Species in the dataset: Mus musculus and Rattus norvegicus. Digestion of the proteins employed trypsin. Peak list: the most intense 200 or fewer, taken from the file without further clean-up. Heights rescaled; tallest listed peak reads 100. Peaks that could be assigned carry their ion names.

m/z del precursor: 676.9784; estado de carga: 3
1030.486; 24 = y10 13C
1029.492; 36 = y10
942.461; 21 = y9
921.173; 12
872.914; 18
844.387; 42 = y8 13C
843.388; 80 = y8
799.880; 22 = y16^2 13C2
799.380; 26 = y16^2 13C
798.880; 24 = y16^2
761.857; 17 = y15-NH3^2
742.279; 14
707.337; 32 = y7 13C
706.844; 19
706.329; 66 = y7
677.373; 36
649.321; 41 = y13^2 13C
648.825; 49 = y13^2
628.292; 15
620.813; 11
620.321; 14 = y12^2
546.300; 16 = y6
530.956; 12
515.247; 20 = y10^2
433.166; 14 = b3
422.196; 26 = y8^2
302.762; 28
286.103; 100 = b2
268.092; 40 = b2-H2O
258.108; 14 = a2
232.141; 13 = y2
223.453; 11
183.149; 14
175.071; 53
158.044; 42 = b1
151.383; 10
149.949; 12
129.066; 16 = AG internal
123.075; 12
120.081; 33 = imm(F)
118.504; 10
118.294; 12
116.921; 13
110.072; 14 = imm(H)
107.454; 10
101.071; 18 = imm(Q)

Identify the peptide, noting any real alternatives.
(fo)-EQFGQDGPISVHC(cam)SAGVGR
Match probability: 0.90

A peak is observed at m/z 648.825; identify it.
It is y13^2 at m/z 648.825: the last 13 residues (GPISVHCSAGVGR), charge 2+.

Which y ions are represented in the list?
y2, y6, y7, y8, y9, y10, y12, y13 and y16.

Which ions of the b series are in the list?
b1, b2 and b3.

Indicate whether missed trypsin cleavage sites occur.
It has none.